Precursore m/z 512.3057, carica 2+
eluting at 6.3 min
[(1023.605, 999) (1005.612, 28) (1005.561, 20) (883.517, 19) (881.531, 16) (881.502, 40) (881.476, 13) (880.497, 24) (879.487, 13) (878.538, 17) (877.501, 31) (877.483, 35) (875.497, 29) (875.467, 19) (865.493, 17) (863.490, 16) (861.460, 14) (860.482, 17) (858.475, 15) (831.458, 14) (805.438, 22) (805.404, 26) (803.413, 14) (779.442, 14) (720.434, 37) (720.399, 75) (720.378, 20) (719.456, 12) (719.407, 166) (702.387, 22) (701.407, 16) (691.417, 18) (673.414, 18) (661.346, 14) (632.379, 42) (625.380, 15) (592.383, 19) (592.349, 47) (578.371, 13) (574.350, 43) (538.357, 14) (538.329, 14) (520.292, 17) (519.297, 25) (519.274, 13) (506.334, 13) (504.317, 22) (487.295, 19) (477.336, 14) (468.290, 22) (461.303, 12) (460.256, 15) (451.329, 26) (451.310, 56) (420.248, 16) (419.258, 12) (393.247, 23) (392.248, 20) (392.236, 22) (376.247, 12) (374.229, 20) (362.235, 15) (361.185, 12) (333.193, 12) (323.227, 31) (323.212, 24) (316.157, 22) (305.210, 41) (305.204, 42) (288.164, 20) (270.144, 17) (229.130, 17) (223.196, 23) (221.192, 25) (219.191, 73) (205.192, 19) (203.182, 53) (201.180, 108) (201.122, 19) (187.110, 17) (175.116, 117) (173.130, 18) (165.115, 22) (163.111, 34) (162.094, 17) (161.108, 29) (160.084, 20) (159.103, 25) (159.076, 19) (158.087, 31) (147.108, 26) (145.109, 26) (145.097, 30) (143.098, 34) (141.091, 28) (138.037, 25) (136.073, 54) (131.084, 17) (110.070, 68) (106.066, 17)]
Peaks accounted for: 175.116 y1 +R; 333.193 y3 +SA; 519.297 y5 +SV; 632.379 y6 +L; 392.248 b1 +[+304.2054]-S; 592.349 b3 +LS; 691.417 b4 +V; 229.130 y2-NH3; 316.157 y3-NH3; 574.350 b3-H2O; 673.414 b4-H2O; 477.336 a2
Rank 1: [+304.2054]-SLSVSAR
Match probability: 0.90
Could also be: -
Molecular formula: C36[13C]7H78N13[15N]O14
Theoretical neutral mass: 1022.6027 Da
Matched intensity: 11%
Bond coverage: 5 of 6
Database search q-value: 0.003
Precursor neutral mass: 1022.597 Da
Stretches of unproven order: S5-A6

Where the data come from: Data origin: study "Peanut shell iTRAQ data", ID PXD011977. The sample analysed here came from Arachis hypogaea. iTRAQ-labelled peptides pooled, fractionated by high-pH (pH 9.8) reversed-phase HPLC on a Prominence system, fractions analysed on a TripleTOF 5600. Recorded for this sample: run type: fraction series; material: shell; extract: high-pH reversed-phase peptide fraction; itraq channels: mixed treatment conditions. Digestion of the proteins employed trypsin. The instrument in this experiment was TripleTOF 5600.